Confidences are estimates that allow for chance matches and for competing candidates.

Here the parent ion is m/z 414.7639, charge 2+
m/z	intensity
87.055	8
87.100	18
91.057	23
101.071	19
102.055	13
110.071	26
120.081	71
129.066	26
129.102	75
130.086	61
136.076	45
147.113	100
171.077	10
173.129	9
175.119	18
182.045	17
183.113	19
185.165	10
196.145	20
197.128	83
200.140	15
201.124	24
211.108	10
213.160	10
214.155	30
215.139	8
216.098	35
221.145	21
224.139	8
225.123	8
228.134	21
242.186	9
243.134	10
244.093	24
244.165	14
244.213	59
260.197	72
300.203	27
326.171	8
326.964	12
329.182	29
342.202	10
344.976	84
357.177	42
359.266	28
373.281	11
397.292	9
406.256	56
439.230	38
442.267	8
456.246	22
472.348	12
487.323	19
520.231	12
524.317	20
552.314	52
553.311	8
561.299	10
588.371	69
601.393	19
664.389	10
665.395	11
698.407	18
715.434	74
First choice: INEIVLK - 0.90
Mods: none
Molecular formula: C38H69N9O11
Monoisotopic mass: 827.5117 Da
Precursor error: +1.9 ppm
Intensity explained: 36%
Backbone bonds with an ion: 6 of 6
Neutral mass: 827.513 Da
Matched peaks:
mz,ion
87.055,N immonium
102.055,E immonium
129.102,y1-H2O
130.086,y1-NH3
147.113,y1
200.140,a2
211.108,b2-NH3
228.134,b2
242.186,y2-H2O
260.197,y2
329.182,a3
342.202,internal-EIV
357.177,b3
359.266,y3
456.246,internal-NEIV
472.348,y4
601.393,y5
698.407,y6-NH3
715.434,y6

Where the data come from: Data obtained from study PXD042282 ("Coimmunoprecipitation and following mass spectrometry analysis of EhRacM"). Derived from Entamoeba histolytica HM-1:IMSS. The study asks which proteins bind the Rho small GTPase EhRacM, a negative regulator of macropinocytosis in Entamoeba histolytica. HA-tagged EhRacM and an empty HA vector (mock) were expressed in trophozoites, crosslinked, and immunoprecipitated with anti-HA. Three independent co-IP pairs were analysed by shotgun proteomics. Recorded for this sample: strain: HM-1:IMSS; material: trophozoites; genotype: HA-EhRacM overexpression; treatment: DSP crosslinking; medium: BIS medium; extract: anti-HA co-immunoprecipitation eluate. Digest: trypsin. Instrument of acquisition: Orbitrap Fusion Lumos.